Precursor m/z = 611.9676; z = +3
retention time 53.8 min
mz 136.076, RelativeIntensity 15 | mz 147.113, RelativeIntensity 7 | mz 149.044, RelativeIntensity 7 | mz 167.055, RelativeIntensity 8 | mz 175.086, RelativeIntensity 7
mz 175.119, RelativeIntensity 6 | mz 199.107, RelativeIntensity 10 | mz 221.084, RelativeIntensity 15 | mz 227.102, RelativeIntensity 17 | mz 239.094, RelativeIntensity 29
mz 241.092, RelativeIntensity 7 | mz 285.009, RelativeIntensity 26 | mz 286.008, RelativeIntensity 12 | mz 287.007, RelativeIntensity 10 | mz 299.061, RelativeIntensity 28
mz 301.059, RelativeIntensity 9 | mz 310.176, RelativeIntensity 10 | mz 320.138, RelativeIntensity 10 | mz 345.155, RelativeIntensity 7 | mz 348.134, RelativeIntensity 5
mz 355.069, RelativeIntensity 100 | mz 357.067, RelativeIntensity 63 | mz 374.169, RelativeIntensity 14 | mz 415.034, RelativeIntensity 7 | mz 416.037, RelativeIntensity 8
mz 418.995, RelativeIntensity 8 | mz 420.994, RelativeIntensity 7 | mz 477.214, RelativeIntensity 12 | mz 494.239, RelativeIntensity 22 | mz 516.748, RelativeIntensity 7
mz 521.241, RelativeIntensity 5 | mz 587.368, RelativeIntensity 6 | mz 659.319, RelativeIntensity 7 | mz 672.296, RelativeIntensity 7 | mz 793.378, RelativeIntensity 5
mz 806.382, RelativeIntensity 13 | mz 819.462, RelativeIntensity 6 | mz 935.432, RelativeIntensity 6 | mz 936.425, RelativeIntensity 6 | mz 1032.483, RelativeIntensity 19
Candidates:
1. LANGFGEIPEFFW[Oxidation]YK [40%]
Labelled peaks: imm(Y) 136.076, y_1 147.113, y_2 310.176, y_3-H2O 494.239, y_7++ 516.748, y_4 659.319, b_7-NH3 672.296, y_5 806.382, y_6 935.432, y_7 1032.483

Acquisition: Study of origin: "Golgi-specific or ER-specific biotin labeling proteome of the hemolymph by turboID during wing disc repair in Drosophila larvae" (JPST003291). The sample is from Drosophila melanogaster. The sample: material: larval hemolymph; genotype: fat body Mgat2-V5-TurboID (Golgi-targeted); treatment: wing disc ablation. Proteins were subjected to digestion with trypsin. Precursors were fragmented using HCD; instrument: Q Exactive.